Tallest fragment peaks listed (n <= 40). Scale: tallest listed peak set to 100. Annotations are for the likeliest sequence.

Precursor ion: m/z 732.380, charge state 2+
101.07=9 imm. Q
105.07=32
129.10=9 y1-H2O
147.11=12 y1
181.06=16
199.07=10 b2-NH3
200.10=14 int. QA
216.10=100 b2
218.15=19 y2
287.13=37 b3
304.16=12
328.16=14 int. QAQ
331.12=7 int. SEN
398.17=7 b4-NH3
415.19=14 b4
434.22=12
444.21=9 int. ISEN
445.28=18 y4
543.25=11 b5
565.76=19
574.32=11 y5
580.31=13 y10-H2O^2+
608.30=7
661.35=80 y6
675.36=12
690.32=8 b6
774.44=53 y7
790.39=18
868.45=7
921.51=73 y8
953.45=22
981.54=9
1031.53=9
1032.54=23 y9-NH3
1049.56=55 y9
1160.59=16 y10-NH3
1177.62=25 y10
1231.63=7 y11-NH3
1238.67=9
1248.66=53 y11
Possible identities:
1. SQAQQFISENIAK, 99%
PTMs: none; Molecular formula: C63H102N18O22; Monoisotopic mass: 1462.7416 Da; Matched intensity: 79%; Bonds covered: 10 of 12; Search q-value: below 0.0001; Protein's organism: Cellulophaga lytica; Observed mass: 1462.745 Da
Probable second peptide in the scan: AEDRNKETADIYDQLGMAR (3+), giving 434.22 is y4, 675.36 is y6, 790.39 is y7, 953.45 is y8

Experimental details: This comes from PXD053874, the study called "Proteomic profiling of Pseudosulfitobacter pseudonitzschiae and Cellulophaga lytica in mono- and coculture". The study covers Cellulophaga lytica and Pseudosulfitobacter pseudonitzschiae. Conditions of this sample: material: cells from agar colonies; medium: RMAR agar (1.2% agar). Proteins were proteolysed with trypsin. Peptides were fragmented with HCD and the spectra were recorded on Orbitrap Exploris 480.